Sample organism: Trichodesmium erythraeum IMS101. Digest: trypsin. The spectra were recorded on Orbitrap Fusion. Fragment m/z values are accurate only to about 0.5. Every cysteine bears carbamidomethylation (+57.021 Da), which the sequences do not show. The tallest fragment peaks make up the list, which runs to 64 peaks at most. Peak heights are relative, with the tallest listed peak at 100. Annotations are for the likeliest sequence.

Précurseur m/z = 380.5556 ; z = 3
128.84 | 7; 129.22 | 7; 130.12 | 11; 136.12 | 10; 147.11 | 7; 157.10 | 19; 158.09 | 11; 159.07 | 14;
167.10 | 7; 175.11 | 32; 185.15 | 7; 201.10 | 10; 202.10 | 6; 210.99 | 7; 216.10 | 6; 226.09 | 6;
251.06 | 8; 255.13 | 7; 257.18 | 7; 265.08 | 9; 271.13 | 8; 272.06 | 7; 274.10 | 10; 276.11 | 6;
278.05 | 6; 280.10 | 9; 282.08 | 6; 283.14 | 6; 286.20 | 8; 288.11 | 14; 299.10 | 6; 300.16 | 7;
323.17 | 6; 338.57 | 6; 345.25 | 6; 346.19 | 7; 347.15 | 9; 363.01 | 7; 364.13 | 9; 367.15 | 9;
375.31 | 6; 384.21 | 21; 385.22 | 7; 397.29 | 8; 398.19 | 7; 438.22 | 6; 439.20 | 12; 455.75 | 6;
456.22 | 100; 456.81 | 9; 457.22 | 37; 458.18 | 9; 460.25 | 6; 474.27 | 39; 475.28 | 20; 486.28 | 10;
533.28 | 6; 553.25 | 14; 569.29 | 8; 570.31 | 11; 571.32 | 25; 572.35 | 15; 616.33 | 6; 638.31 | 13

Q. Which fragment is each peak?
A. y1 = 175.11, y2 = 274.10, y4 = 474.27, y5 = 571.32, y5++ = 286.20, b4 = 456.22, b5 = 569.29, y1-H2O = 157.10, b3-H2O = 323.17, b4-H2O = 438.22, b4-NH3 = 439.20, a2 = 226.09

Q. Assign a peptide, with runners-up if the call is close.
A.
  RPSDIPSLVR - 0.99

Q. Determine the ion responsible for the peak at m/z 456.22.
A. Assignment for m/z 456.22: b4, i.e. the first 4 residues (RPSD), charge 1+.

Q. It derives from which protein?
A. Succinyl-CoA synthetase (ADP-forming) alpha subunit (Tery_2751, Q110Z0), residues 278 to 287.

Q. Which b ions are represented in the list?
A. b4 and b5.

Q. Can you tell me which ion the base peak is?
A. m/z 456.22 corresponds to b4, i.e. the first 4 residues (RPSD), charge 1+.